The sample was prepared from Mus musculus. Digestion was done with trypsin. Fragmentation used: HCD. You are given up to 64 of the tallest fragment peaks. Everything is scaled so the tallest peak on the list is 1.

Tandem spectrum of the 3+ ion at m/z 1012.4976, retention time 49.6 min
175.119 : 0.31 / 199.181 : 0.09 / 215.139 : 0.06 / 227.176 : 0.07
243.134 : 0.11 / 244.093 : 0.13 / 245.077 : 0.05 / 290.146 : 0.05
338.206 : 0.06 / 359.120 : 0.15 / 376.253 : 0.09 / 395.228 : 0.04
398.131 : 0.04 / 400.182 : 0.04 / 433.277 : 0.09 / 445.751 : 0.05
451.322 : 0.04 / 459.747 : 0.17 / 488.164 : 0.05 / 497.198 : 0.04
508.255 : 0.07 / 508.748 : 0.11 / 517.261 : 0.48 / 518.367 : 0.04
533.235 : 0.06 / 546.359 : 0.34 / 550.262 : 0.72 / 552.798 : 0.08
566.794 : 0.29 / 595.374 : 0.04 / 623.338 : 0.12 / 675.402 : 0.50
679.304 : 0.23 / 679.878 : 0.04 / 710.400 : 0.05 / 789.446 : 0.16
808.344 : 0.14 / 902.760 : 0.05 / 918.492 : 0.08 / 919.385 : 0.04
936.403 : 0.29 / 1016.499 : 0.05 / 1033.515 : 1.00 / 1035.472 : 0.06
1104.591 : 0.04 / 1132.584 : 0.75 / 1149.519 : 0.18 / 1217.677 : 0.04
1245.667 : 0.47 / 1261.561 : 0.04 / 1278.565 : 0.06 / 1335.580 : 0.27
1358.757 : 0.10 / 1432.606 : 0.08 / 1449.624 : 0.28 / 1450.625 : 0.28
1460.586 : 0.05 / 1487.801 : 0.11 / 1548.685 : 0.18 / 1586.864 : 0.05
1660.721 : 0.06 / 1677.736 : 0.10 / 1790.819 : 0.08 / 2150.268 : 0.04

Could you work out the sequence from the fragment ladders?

In neutral form, the 3+ precursor at m/z 1012.4976 has a mass of 3034.471 Da.

y series, C-terminal residue first, counted from water plus a proton (19.018):
y1 175.119: +156.101 = R
y2 290.146: +115.027 = D
y4 550.262: +260.116 = a gap that fits L/I + M(+15.99), or P + Y (order open)
y5 679.304: +129.042 = E
y6 808.344: +129.040 = E
y7 936.403: +128.059 = Q
y8 1035.472: +99.069 = V
y9 1149.519: +114.047 = N
y10 1278.565: +129.046 = E
y11 1335.580: +57.015 = G
y12 1449.624: +114.044 = N
y13 1548.685: +99.061 = V
y14 1677.736: +129.051 = E
y15 1790.819: +113.083 = L/I
Subtract the last y ion from the whole peptide (MH+): 1244.66 = residues left unassigned

Beginning at a proton (1.007), read the b ions from the N-terminus:
b1 376.253: +375.246 = A with the terminal +304.21
b2 433.277: +57.024 = G
b3 546.359: +113.082 = L/I
b4 675.402: +129.043 = E
b5 789.446: +114.044 = N
b6 918.492: +129.046 = E
b7 1033.515: +115.023 = D
b8 1132.584: +99.069 = V
b9 1245.667: +113.083 = L/I
b10 1358.757: +113.090 = L/I
b11 1487.801: +129.044 = E
b12 1586.864: +99.063 = V

From these steps alone: [+304.2071]-AGLENEDVLLEVNGENVQEE[260.116]DR. I and L are not distinguished.

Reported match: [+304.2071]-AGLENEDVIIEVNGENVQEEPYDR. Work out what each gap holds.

260.116: PY, 260.116 by calculation
The peptide's calculated mass is 3034.469 Da.

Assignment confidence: 0.99
Ion assignments:
175.119: y1
199.181: int II-28
215.139: int LE-28
227.176: int II
243.134: int LE
244.093: int EN
245.077: int ED
290.146: y2
359.120: int NED
376.253: b1
400.182: int EVNG
433.277: b2
488.164: int ENED
518.367: a3
533.235: y4-17
546.359: b3
550.262: y4
675.402: b4
679.304: y5
789.446: b5
808.344: y6
918.492: b6
919.385: y7-17
936.403: y7
1016.499: b7-17
1033.515: b7
1035.472: y8
1104.591: a8
1132.584: b8
1149.519: y9
1217.677: a9
1245.667: b9
1278.565: y10
1335.580: y11
1358.757: b10
1432.606: y12-17
1449.624: y12
1450.625: y12 13C
1487.801: b11
1548.685: y13
1586.864: b12
1660.721: y14-17
1677.736: y14
1790.819: y15